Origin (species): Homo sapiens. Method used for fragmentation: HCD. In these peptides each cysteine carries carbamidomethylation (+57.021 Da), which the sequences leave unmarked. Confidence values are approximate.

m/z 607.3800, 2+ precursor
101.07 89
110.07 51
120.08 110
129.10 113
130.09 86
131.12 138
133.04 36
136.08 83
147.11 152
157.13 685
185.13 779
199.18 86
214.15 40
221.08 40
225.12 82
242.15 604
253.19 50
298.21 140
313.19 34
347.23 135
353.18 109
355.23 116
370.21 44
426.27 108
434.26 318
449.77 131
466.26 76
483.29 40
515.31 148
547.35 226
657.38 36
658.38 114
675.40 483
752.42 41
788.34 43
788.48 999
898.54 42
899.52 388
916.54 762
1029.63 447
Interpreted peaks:
147.11 y1 +K
347.23 y3 +SI
434.26 y4 +S
547.35 y5 +I
675.40 y6 +Q
788.48 y7 +L
916.54 y8 +Q
1029.63 y9 +I
515.31 y9++
185.13 b2 +AL
298.21 b3 +I
426.27 b4 +Q
129.10 y1-H2O
130.09 y1-NH3
658.38 y6-NH3
898.54 y8-H2O
899.52 y8-NH3
449.77 y8-H2O++
157.13 a2
214.15 IQ-CO internal
242.15 IQ internal
355.23 LIQ internal
370.21 QLQ internal
483.29 IQLQ internal
101.07 immonium Q
Peptide matches:
  ALIQLQISSIK (prob. 99%)
Mods: none
Formula: C55H100N14O16
Explained intensity: 88%
Protein: Omega-amidase NIT2 (NIT2, Q9NQR4)
Protein's organism: Homo sapiens